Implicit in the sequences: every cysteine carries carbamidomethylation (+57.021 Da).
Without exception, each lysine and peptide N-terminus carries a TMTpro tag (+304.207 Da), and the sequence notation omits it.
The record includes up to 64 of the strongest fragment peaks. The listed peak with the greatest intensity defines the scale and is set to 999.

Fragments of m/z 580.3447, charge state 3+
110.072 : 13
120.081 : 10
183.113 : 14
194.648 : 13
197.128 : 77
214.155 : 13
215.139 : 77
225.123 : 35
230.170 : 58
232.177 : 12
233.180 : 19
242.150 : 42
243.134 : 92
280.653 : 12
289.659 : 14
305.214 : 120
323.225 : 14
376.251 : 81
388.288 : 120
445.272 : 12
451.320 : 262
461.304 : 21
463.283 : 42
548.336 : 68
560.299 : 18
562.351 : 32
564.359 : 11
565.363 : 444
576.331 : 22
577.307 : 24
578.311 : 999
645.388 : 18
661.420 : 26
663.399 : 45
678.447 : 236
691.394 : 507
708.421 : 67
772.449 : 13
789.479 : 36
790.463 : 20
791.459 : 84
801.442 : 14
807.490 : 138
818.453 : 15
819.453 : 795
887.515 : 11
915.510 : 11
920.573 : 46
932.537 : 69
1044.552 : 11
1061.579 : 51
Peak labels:
  578.311 b3
  819.453 b5
  691.394 b4
  565.363 y2
  451.320 y1
  678.447 y3
  807.490 y4
  305.214 intact tag
  243.134 internal IE
  791.459 a5
  376.251 b1
  215.139 internal IE-CO
  932.537 b6
  548.336 y2-NH3
  1061.579 b7
  920.573 y5
  663.399 a4
  463.283 b2
  242.150 internal LQ
  789.479 y4-H2O
  225.123 internal IE-H2O
  661.420 y3-NH3
  790.463 y4-NH3
  560.299 b3-H2O
  801.442 b5-H2O
  214.155 internal LQ-CO
  445.272 b2-H2O
  1044.552 b7-NH3
  915.510 b6-NH3
Candidate peptides: {"ASDLQIELNK": "99%"}
Modifications: only the fixed ones
Chemical formula: C64[13C]14H133N15[15N]4O24
Calculated mass: 1738.0122 Da
Error: +0.0 ppm
Backbone bonds with an ion: 9 of 9
From protein: Branched-chain-amino-acid aminotransferase (LOC103063619, A0A9F2WG05)
Organism: Python bivittatus
Observed mass: 1738.012 Da
Order not fixed by the main ion series: none

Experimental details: The sample material stems from Python bivittatus. The sample: material: heart ventricle tissue; mixed: pooled feeding timepoints (TMT multiplex). Digestion protease: trypsin. The experiment used Q Exactive HF-X as its mass spectrometer. The peak lists were processed by MaxQuant, which moves fragments of known charge to their 1+ m/z.